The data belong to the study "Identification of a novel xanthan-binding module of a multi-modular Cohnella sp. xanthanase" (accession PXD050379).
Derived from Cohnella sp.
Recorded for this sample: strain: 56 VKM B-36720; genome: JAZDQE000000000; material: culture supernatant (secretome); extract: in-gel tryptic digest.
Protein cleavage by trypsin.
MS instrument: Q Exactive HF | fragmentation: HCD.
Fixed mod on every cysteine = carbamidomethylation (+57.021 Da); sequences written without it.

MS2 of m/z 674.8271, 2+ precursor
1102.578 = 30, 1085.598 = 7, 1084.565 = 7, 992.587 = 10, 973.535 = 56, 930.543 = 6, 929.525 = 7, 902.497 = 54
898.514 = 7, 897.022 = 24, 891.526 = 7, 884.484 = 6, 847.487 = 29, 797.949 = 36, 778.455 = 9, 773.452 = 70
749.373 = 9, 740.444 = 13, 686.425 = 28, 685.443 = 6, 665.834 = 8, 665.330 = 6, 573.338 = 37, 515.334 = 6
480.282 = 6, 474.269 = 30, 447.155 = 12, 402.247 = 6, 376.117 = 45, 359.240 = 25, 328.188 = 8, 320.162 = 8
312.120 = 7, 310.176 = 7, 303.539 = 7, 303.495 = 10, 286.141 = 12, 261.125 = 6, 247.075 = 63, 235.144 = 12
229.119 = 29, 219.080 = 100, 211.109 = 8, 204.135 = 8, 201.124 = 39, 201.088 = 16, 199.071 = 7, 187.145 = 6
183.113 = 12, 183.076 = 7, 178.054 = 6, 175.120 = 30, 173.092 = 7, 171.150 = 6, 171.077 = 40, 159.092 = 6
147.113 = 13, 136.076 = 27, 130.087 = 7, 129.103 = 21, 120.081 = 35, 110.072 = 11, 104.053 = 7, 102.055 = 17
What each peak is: 175.120 (y1), 359.240 (y3), 474.269 (y4), 573.338 (y5), 686.425 (y6), 773.452 (y7), 902.497 (y8), 973.535 (y9), 1102.578 (y10), 247.075 (b2), 376.117 (b3), 447.155 (b4), 884.484 (y8-H2O), 1084.565 (y10-H2O), 219.080 (a2), 173.092 (internal EA-CO), 183.076 (internal EA-H2O), 183.113 (internal SL-H2O), 201.088 (internal EA), 201.124 (internal SL), 286.141 (internal VDA), 328.188 (internal LVD), 102.055 (E immonium), 104.053 (M immonium)
Interpretation: DMEAESLVDAIR
Match confidence: 99%
Modified residues: none; Intensity explained: 60%; Backbone bonds with an ion: 9 of 11; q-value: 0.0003